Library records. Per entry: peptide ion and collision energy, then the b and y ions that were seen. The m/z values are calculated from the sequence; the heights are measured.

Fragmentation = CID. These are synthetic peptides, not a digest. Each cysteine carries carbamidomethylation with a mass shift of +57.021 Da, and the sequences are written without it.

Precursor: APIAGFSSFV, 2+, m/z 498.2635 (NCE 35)
169.0972:0.7 "b2"
265.1547:10.4 "y2"
282.1812:4.9 "b3"
352.1867:4.9 "y3"
353.2183:6.1 "b4"
410.2398:6.0 "b5"
439.2187:30.2 "y4"
557.3082:29.1 "b6"
586.2871:6.2 "y5"
643.3086:6.3 "y6"
644.3402:10.4 "b7"
714.3457:13.6 "y7"
731.3723:18.0 "b8"
827.4298:0.2 "y8"
878.4407:100.0 "b9"
924.4825:0.2 "y9"

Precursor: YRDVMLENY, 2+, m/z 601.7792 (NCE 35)
182.0812:12.4 "y1"
296.1241:48.8 "y2"
320.1717:5.3 "b2"
333.1574:0.5 "b5++"
425.1667:28.8 "y3"
435.1987:2.4 "b3"
454.2207:9.0 "b7++"
511.2422:60.9 "b8++"
520.2475:14.1 "y8++"
534.2671:21.0 "b4"
538.2507:36.2 "y4"
665.3076:53.0 "b5"
669.2913:15.4 "y5"
768.3597:1.5 "y6"
778.3916:100.0 "b6"
883.3866:4.6 "y7"
907.4342:92.9 "b7"
1021.4772:39.3 "b8"
1039.4877:1.2 "y8"

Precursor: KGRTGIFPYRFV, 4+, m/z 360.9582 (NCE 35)
114.7465:0.1 "b3+++"
118.0863:1.3 "y1"
186.1237:0.2 "b2"
205.1309:0.1 "b6+++"
211.1315:0.4 "y3++"
222.1399:0.2 "b4++"
254.1537:0.4 "b7+++"
265.1547:4.9 "y2"
286.5046:3.0 "b8+++"
307.1927:30.6 "b6++"
341.1896:42.4 "y5++"
342.2248:2.3 "b3"
380.7269:100.0 "b7++"
392.8927:29.1 "b10+++"
414.7238:0.7 "y6++"
421.2558:40.9 "y3"
429.2532:39.8 "b8++"
438.2435:0.7 "y11+++"
441.9155:47.2 "b11+++"
443.2725:0.6 "b4"
500.2939:0.3 "b5"
550.3004:0.3 "y9++"
584.3191:17.6 "y4"
613.3780:0.2 "b6"
681.3719:9.3 "y5"
760.4464:0.1 "b7"

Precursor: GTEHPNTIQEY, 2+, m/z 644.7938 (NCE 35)
182.0812:1.8 "y1"
288.1190:0.1 "b3"
311.1237:11.5 "y2"
369.1643:0.2 "b7++"
425.1779:4.7 "b4"
425.7063:1.4 "b8++"
439.1823:21.3 "y3"
489.7356:10.2 "b9++"
501.2380:0.4 "y8++"
522.2307:2.2 "b5"
552.2664:4.1 "y4"
554.2569:100.0 "b10++"
565.7593:1.9 "y9++"
616.2831:0.9 "y10++"
636.2736:25.8 "b6"
653.3141:0.4 "y5"
737.3213:6.2 "b7"
767.3570:0.1 "y6"
850.4053:58.9 "b8"
864.4098:5.1 "y7"
978.4639:77.9 "b9"
1001.4687:0.9 "y8"
1107.5065:11.3 "b10"

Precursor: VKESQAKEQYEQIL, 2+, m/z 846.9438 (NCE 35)
245.1860:0.2 "y2"
357.2133:2.1 "b3"
373.2445:1.5 "y3"
386.2216:0.3 "b7++"
444.2453:1.0 "b4"
450.7429:0.1 "b8++"
502.2871:0.5 "y4"
514.7722:0.6 "b9++"
561.2955:0.3 "y9++"
572.3038:3.8 "b5"
596.3038:1.8 "b10++"
625.3248:1.3 "y10++"
643.3409:7.9 "b6"
660.8251:4.5 "b11++"
665.3505:1.5 "y5"
724.8544:23.6 "b12++"
733.3621:0.4 "y12++"
771.4359:7.9 "b7"
781.3965:100.0 "b13++"
793.4091:1.8 "y6"
797.4096:1.4 "y13++"
900.4785:4.4 "b8"
922.4517:1.2 "y7"
1028.5371:9.0 "b9"
1050.5466:4.6 "y8"
1121.5837:4.5 "y9"
1191.6005:8.4 "b10"
1249.6423:1.0 "y10"
1320.6431:10.4 "b11"
1336.6743:3.5 "y11"
1448.7015:2.2 "b12"
1465.7169:3.8 "y12"
1561.7856:0.1 "b13"

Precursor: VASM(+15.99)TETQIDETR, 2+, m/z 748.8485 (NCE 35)
258.1448:2.2 "b3"
276.1666:22.4 "y2"
381.1931:0.3 "y6++"
405.1802:29.8 "b4"
405.2092:29.8 "y3"
431.7169:0.3 "y7++"
496.2382:0.2 "y8++"
506.2279:4.0 "b5"
520.2361:83.4 "y4"
546.7620:1.0 "y9++"
620.2797:12.7 "y10++"
633.3203:53.6 "y5"
635.2705:14.1 "b6"
663.7957:100.0 "y11++"
699.3143:14.4 "y12++"
736.3182:5.7 "b7"
761.3788:33.0 "y6"
862.4265:91.8 "y7"
864.3768:18.7 "b8"
977.4608:32.5 "b9"
991.4691:40.6 "y8"
1092.4878:76.0 "b10"
1092.5167:76.0 "y9"
1221.5304:12.4 "b11"
1239.5521:6.1 "y10"
1322.5780:4.1 "b12"
1326.5842:7.8 "y11"
1397.6213:0.7 "y12"

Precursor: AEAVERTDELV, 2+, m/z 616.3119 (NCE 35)
201.0870:6.0 "b2"
231.1703:9.0 "y2"
272.1241:7.0 "b3"
360.2129:1.5 "y3"
371.1925:5.2 "b4"
379.1956:0.1 "b7++"
431.2193:0.3 "y7++"
436.7090:3.6 "b8++"
475.2399:1.4 "y4"
500.2351:2.5 "b5"
501.2303:17.7 "b9++"
516.2720:3.7 "y9++"
557.7724:100.0 "b10++"
576.2875:2.7 "y5"
580.7933:1.6 "y10++"
656.3362:6.5 "b6"
732.3887:6.1 "y6"
757.3839:5.4 "b7"
861.4312:15.0 "y7"
872.4108:6.4 "b8"
960.4996:6.7 "y8"
1001.4534:39.2 "b9"
1031.5367:10.5 "y9"
1114.5375:12.8 "b10"
1160.5793:0.1 "y10"

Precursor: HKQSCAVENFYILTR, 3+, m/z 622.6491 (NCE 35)
175.1190:0.5 "y1"
195.1290:0.2 "y3++"
241.1295:0.2 "b4++"
266.1612:2.8 "b2"
276.1666:13.1 "y2"
321.1448:1.8 "b5++"
333.2027:1.6 "y5++"
356.6634:7.8 "b6++"
389.2507:34.3 "y3"
394.2197:3.3 "b3"
406.1976:22.0 "b7++"
463.7584:3.5 "y7++"
470.7189:26.4 "b8++"
481.2518:2.4 "b4"
502.3347:47.7 "y4"
527.7404:22.4 "b9++"
577.8138:3.5 "y9++"
601.2746:32.0 "b10++"
641.2824:1.5 "b5"
665.3981:100.0 "y5"
682.8062:21.7 "b11++"
693.3477:0.6 "y11++"
712.3195:7.3 "b6"
739.3483:19.0 "b12++"
795.8903:17.2 "b13++"
800.8931:2.1 "y13++"
811.3879:13.0 "b7"
812.4665:43.0 "y6"
846.4141:4.7 "b14++"
864.9406:4.6 "y14++"
926.5094:36.5 "y7"
940.4305:8.3 "b8"
1054.4735:2.0 "b9"
1055.5520:26.3 "y8"
1154.6205:3.1 "y9"
1201.5419:0.8 "b10"
1225.6576:1.3 "y10"
1385.6882:0.2 "y11"
1477.6892:0.1 "b12"

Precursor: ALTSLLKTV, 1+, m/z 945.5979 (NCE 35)
286.1761:1.3 "b3"
347.2289:5.7 "y3"
373.2082:2.3 "b4"
460.3130:5.4 "y4"
486.2922:22.1 "b5"
573.3970:1.5 "y5"
599.3763:40.3 "b6"
660.4291:4.9 "y6"
727.4713:16.9 "b7"
761.4767:3.5 "y7"
828.5189:100.0 "b8"
874.5608:0.8 "y8"

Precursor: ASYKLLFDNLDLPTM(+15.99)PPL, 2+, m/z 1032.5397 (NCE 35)
326.2074:28.3 "y3"
450.2347:1.0 "b4"
473.2428:5.2 "y4"
563.3188:2.2 "b5"
574.2905:4.1 "y5"
583.3162:0.5 "b10++"
640.8297:1.2 "b11++"
671.3433:77.8 "y6"
676.4028:9.8 "b6"
697.3718:2.1 "b12++"
784.4274:25.5 "y7"
796.4219:2.9 "b14++"
823.4713:11.3 "b7"
899.4543:14.1 "y8"
918.4661:10.9 "b16++"
938.4982:13.0 "b8"
953.5052:6.0 "y16++"
997.0212:10.5 "y17++"
1012.5383:7.4 "y9"
1052.5411:2.7 "b9"
1126.5813:6.7 "y10"
1165.6252:18.2 "b10"
1241.6083:4.7 "y11"
1280.6521:16.3 "b11"
1388.6766:12.9 "y12"
1393.7362:100.0 "b12"
1490.7889:2.0 "b13"
1501.7607:2.1 "y13"
1591.8367:2.6 "b14"
1614.8447:2.6 "y14"
1738.8721:59.0 "b15"
1742.9397:0.8 "y15"

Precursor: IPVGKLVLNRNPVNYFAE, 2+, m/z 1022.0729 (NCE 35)
310.2125:1.9 "b3"
366.1660:2.4 "y3"
367.2340:2.3 "b4"
467.8078:2.1 "b9++"
495.3289:14.0 "b5"
529.2293:4.1 "y4"
545.8584:1.1 "b10++"
602.8799:4.9 "b11++"
608.4130:14.7 "b6"
612.2938:1.6 "y10++"
643.2722:8.7 "y5"
651.4062:3.2 "b12++"
668.8359:2.1 "y11++"
707.4814:34.4 "b7"
718.3701:4.8 "y12++"
742.3406:4.3 "y6"
757.9619:34.4 "b14++"
774.9121:14.1 "y13++"
820.5655:28.6 "b8"
838.9596:1.9 "y14++"
839.3934:100.0 "y7"
839.4936:100.0 "b15++"
867.4703:15.2 "y15++"
913.0278:74.3 "b16++"
917.0045:2.5 "y16++"
934.6084:33.6 "b9"
948.5463:71.3 "b17++"
953.4363:10.7 "y8"
965.5309:24.1 "y17++"
1090.7095:36.6 "b10"
1109.5375:25.4 "y9"
1204.7524:89.0 "b11"
1223.5803:45.0 "y10"
1301.8052:6.5 "b12"
1336.6644:46.2 "y11"
1400.8737:55.2 "b13"
1435.7328:30.9 "y12"
1514.9165:14.1 "b14"
1548.8169:25.0 "y13"
1676.9119:1.5 "y14"
1677.9799:4.4 "b15"
1733.9333:6.3 "y15"
1825.0483:0.1 "b16"
1833.0017:2.5 "y16"
1896.0854:0.1 "b17"
1930.0546:0.1 "y17"

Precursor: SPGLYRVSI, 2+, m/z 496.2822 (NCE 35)
185.0921:11.5 "b2"
219.1339:9.4 "y2"
237.6554:0.1 "y4++"
242.1135:17.5 "b3"
318.2024:1.9 "y3"
319.1870:0.8 "y5++"
355.1976:23.3 "b4"
375.7291:0.8 "y6++"
387.2189:6.4 "b7++"
404.2398:7.1 "y7++"
430.7349:27.3 "b8++"
452.7662:76.2 "y8++"
474.3035:16.5 "y4"
518.2609:4.1 "b5"
637.3668:100.0 "y5"
674.3621:7.2 "b6"
750.4509:12.0 "y6"
773.4304:16.2 "b7"
807.4723:45.1 "y7"
860.4625:8.1 "b8"
904.5251:2.0 "y8"